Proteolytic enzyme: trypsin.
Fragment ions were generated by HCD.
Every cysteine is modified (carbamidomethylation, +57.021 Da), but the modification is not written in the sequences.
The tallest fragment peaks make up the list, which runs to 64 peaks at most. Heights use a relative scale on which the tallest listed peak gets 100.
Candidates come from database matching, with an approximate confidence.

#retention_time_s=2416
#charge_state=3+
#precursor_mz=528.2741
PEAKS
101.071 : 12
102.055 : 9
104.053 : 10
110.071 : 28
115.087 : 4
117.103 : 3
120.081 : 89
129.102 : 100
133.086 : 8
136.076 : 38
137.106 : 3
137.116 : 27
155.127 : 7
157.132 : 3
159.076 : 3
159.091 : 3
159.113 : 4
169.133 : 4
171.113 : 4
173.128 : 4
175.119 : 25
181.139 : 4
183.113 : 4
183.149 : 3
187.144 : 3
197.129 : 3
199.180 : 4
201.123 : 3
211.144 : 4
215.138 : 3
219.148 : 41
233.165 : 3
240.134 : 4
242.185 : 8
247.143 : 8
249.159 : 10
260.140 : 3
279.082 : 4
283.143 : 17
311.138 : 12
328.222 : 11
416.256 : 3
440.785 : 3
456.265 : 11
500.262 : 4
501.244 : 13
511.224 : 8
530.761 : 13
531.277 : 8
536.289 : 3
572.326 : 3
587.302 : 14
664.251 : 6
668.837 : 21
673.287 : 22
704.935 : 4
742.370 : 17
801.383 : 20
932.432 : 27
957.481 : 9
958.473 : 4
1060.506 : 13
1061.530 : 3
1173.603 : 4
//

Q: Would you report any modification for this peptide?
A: No, none to report.

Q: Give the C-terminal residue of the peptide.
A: Arginine (R)

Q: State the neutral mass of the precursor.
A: Neutral mass = 3 × (m/z − 1.00728) = 1581.800 Da.

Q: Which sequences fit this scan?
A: VFYLKMKGDYYR - 99%

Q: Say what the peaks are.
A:
immonium M	104.053
immonium F	120.081
immonium Y	136.076
y1	175.119
a2	219.148
internal LK	242.185
b2	247.143
internal KM	260.140
internal FY-CO	283.143
internal FY	311.138
y3	501.244
y8^2+	530.761
internal YLKM	536.289
y9^2+	587.302
y10^2+	668.837
y5	673.287
y11^2+	742.370
y6	801.383
y7	932.432
y8	1060.506
y9	1173.603

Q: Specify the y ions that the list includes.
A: y1, y3, y5, y6, y7, y8, y9, y10 and y11.

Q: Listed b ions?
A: b2.